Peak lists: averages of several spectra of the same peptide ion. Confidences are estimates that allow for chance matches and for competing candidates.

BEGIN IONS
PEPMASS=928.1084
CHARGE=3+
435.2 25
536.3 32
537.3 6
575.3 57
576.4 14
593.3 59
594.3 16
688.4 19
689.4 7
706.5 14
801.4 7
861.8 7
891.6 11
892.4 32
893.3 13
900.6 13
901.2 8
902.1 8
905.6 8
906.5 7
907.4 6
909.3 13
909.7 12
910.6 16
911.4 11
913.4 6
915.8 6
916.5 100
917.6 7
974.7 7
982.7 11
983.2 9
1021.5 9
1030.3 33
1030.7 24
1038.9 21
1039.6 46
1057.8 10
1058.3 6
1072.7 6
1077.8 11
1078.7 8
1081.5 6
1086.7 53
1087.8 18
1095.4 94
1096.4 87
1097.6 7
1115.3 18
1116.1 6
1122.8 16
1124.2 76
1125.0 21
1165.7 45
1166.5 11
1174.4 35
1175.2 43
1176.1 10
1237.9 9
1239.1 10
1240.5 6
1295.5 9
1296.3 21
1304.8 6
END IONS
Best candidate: ESGSSWHGGPDGLYEYLQLLGTPYR 0.90
PTMs: none
Calculated monoisotopic mass: 2781.3035 Da
Protein: Aldehyde dehydrogenase family 16 member A1 (Aldh16a1, Q3T1L0)
Order taken from the database: E1-P10, D11-Y16, L17-Q18, P23-Y24
Ion assignments:
| m/z | ion |
|---|---|
| 435.2 | y3 |
| 536.3 | y4 |
| 537.3 | y4 iso1 |
| 593.3 | y5 |
| 594.3 | y5 iso1 |
| 688.4 | y6-H2O |
| 706.5 | y6 |
| 801.4 | y7-H2O |
| 861.8 | b16(2+) |
| 901.2 | y15(2+) |
| 982.7 | b18(2+) |
| 1038.9 | b19(2+) |
| 1086.7 | b20-H2O(2+) |
| 1095.4 | b20(2+) |
| 1115.3 | b21-H2O(2+) |
| 1124.2 | b21(2+) |
| 1165.7 | b22-H2O(2+) |
| 1174.4 | b22(2+) |
| 1304.8 | b24(2+) |

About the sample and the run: Sample organism: Rattus norvegicus. Which fragmentation method? CID. Fragment m/z values are accurate only to about 0.5.